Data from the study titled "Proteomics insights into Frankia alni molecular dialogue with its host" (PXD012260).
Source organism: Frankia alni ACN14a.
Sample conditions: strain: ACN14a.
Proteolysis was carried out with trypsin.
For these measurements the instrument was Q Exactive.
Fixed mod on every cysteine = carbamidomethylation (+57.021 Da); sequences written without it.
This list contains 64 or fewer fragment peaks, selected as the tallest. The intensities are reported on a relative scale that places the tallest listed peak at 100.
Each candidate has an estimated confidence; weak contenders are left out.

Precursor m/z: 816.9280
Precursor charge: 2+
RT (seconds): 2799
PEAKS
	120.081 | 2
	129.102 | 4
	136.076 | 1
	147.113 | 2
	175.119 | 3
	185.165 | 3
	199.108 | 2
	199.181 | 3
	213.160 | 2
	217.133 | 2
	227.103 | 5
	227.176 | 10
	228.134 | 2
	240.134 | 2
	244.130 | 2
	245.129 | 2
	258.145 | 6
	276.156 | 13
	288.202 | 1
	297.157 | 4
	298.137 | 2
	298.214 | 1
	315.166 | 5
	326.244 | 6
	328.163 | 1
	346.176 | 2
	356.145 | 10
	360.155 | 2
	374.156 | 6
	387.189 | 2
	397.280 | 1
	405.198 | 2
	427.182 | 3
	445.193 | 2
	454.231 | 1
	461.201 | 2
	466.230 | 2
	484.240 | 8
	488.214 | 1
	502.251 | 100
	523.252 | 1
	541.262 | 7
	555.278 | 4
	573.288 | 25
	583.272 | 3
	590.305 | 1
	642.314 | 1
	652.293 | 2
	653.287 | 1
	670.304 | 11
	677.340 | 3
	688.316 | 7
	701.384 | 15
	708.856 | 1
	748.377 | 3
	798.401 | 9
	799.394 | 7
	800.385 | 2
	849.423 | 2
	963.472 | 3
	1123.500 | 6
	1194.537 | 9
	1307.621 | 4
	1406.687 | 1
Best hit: LLVIACNTASAACLR
Confidence in the match: confident, 99%
Modifications: only the fixed ones
Monoisotopic mass: 1631.8487 Da
Precursor error: -4.5 ppm
Explained intensity: 17%
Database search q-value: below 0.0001
Residues whose order the peaks leave open: A11-C13
Assignments:
175.12	y1
185.17	LV-CO internal
199.18	a2
213.16	LV internal
227.18	b2
288.20	y2
326.24	b3
397.28	LVIA internal
590.31	y5
677.34	y6
748.38	y7
849.42	y8
963.47	y9
1123.50	y10
1194.54	y11
1307.62	y12
1406.69	y13